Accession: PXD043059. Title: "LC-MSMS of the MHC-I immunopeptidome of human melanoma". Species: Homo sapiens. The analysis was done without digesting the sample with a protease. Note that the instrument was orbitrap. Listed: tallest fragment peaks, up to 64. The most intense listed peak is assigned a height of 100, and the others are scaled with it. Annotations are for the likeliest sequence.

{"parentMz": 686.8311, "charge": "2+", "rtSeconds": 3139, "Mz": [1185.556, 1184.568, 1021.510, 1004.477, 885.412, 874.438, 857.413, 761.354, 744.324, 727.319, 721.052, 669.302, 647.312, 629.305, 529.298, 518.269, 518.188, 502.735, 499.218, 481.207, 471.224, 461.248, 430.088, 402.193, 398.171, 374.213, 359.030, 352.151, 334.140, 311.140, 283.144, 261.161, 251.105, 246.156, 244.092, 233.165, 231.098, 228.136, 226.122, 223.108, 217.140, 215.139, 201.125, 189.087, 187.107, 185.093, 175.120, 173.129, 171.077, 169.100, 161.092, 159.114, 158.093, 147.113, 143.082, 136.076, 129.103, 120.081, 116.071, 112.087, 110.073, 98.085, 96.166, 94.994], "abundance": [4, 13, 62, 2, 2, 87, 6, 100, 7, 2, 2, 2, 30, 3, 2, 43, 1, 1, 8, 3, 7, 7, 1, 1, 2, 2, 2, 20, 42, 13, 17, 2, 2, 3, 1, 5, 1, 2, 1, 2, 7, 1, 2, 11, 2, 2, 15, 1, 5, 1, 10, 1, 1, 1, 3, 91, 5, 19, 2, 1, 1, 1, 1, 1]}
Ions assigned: 175.120 (y1+) | 246.156 (y2+) | 374.213 (y3+) | 461.248 (y4+) | 518.269 (y5+) | 647.312 (y6+) | 761.354 (y7+) | 874.438 (y8+) | 1021.510 (y9+) | 1184.568 (y10+) | 189.087 (b2+) | 352.151 (b3+) | 499.218 (b4+) | 158.093 (y1-NH3+) | 629.305 (y6-H2O+) | 744.324 (y7-NH3+) | 857.413 (y8-NH3+) | 1004.477 (y9-NH3+) | 171.077 (b2-H2O+) | 334.140 (b3-H2O+) | 481.207 (b4-H2O+) | 161.092 (a2+) | 471.224 (a4+) | 223.108 (internal SY-CO) | 228.136 (internal LN) | 233.165 (internal FL-CO) | 244.092 (internal NE) | 251.105 (internal SY) | 261.161 (internal FL) | 283.144 (internal YF-CO) | 311.140 (internal YF) | 398.171 (internal SYF) | 112.087 (imm(R-NH3)) | 120.081 (imm(F)) | 136.076 (imm(Y))
Top candidate: TSYFLNEGSQAR
Reliability: high, 99%
Mass error: +4.2 ppm | Share of listed intensity explained: 92% | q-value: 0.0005 | From protein: Ribonuclease H2 subunit A (RNASEH2A, O75792) | Residues: 269-280 | Precursor neutral mass: 1371.648 Da | Residues the ladder does not order: T1-S2